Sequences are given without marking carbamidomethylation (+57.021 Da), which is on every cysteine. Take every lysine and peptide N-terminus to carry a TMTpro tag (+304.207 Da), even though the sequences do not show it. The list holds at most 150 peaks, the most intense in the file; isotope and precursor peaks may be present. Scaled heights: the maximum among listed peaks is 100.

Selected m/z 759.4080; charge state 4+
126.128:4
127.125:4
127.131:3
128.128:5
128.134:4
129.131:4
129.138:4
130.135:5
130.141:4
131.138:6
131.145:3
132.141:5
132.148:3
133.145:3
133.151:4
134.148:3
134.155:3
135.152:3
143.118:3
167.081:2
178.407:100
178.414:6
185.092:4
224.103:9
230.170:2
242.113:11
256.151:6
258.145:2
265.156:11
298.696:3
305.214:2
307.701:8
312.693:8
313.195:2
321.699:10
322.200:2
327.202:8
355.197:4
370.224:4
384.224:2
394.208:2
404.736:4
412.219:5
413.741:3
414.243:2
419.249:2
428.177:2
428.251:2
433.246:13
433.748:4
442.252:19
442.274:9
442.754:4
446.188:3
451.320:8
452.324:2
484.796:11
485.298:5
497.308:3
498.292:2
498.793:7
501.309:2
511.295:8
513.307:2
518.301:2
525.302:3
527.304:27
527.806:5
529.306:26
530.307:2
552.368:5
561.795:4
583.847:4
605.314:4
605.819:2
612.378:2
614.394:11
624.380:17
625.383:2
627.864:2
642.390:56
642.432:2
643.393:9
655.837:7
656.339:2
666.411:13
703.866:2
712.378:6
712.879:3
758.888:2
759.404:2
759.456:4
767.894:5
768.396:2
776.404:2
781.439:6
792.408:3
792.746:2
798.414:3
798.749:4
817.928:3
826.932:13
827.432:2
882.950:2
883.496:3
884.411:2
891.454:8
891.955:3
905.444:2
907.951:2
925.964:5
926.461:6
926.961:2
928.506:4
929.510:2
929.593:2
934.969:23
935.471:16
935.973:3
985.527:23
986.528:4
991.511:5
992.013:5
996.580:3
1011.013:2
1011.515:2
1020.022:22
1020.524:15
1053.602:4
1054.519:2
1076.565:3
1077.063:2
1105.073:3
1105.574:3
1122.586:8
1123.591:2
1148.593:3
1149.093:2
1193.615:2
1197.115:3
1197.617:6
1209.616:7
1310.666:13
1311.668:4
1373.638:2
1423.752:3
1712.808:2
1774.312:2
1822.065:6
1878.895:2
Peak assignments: y1 = 451.320, y2 = 552.368, y3 = 666.411, y4 = 781.439, y5 = 928.506, y6 = 985.527, y7 = 1122.586, y7^2+ = 561.795, y8 = 1209.616, y8^2+ = 605.314, y9 = 1310.666, y9^2+ = 655.837, y10 = 1423.752, y10^2+ = 712.378, y11^2+ = 776.404, y12^2+ = 826.932, y13^2+ = 891.454, y14^2+ = 934.969, y15^2+ = 991.511, y16^2+ = 1020.022, y17^2+ = 1076.565, y18^2+ = 1105.073, y19^2+ = 1148.593, y20^2+ = 1197.115, y20^3+ = 798.414, b1 = 442.274, b2 = 529.306, b2^2+ = 265.156, b3 = 642.390, b3^2+ = 321.699, b4^2+ = 370.224, b5^2+ = 413.741, b6 = 883.496, b6^2+ = 442.252, b7 = 996.580, b7^2+ = 498.793, b8 = 1053.602, b8^2+ = 527.304, b9^2+ = 583.847, y10-NH3^2+ = 703.866, y11-NH3^2+ = 767.894, y12-H2O^2+ = 817.928, y14-H2O^2+ = 925.964, y16-H2O^2+ = 1011.013, b2-H2O = 511.295, b2-H2O^2+ = 256.151, b3-H2O = 624.380, b3-H2O^2+ = 312.693, b5-H2O^2+ = 404.736, b6-H2O^2+ = 433.246, b8-H2O^2+ = 518.301, a2 = 501.309, a3 = 614.394, parent^4+ = 759.404, PS-H2O internal = 167.081, PS internal = 185.092, PSG-H2O internal = 224.103, PSG internal = 242.113, SGL internal = 258.145, LPSG internal = 355.197, PSGLG internal = 412.219, SETQ internal = 446.188, PSGLGL internal = 525.302, whole tag = 305.214, tag reporter = 126.128, tag reporter = 127.125, tag reporter = 127.131, tag reporter = 128.128, tag reporter = 128.134, tag reporter = 129.131, tag reporter = 129.138, tag reporter = 130.135, tag reporter = 130.141, tag reporter = 131.138, tag reporter = 131.145, tag reporter = 132.141, tag reporter = 132.148, tag reporter = 133.145, tag reporter = 133.151, tag reporter = 134.148, tag reporter = 134.155, tag reporter = 135.152, b3-H2O^2+ M+1 = 313.195, b3^2+ M+1 = 322.200, b5^2+ M+1 = 414.243, b6-H2O^2+ M+1 = 433.748, b6^2+ M+1 = 442.754, y1 M+1 = 452.324, b8^2+ M+1 = 527.806, b2 M+1 = 530.307, y8^2+ M+1 = 605.819, b3-H2O M+1 = 625.383, b3 M+1 = 643.393, y9^2+ M+1 = 656.339, y10^2+ M+1 = 712.879, y11-NH3^2+ M+1 = 768.396, y20^3+ M+1 = 798.749, y12^2+ M+1 = 827.432, y13^2+ M+1 = 891.955, y14-H2O^2+ M+1 = 926.461, y14-H2O^2+ M+2 = 926.961, y5 M+1 = 929.510, y14^2+ M+1 = 935.471, y14^2+ M+2 = 935.973, y6 M+1 = 986.528, y15^2+ M+1 = 992.013, y16-H2O^2+ M+1 = 1011.515, y16^2+ M+1 = 1020.524, y17^2+ M+1 = 1077.063, y18^2+ M+1 = 1105.574, y7 M+1 = 1123.591, y19^2+ M+1 = 1149.093, y20^2+ M+1 = 1197.617, y9 M+1 = 1311.668
Candidate peptides: {"HSLPSGLGLSETQITSHGFDNTK": "99%"}
Mods: only the fixed ones
Theoretical neutral mass: 3033.6017 Da
Precursor error: +0.4 ppm
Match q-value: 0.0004
Protein match: Arfaptin-1 (ARFIP1, P53367)
Observed mass: 3033.603 Da

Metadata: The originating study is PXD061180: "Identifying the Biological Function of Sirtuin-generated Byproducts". The sample derives from Homo sapiens. Recorded for this sample: strain: HCT116; material: cell lysate; extract: soluble fraction after 48-58 °C heat gradient; multiplexed treatments: water control, O-acetyl-ADP-ribose, ADP-ribose, nicotinamide, NAD, AMP (1 mM each). The protein sample was treated with trypsin for digestion. Instrument: Orbitrap Fusion Lumos (fragmentation by HCD).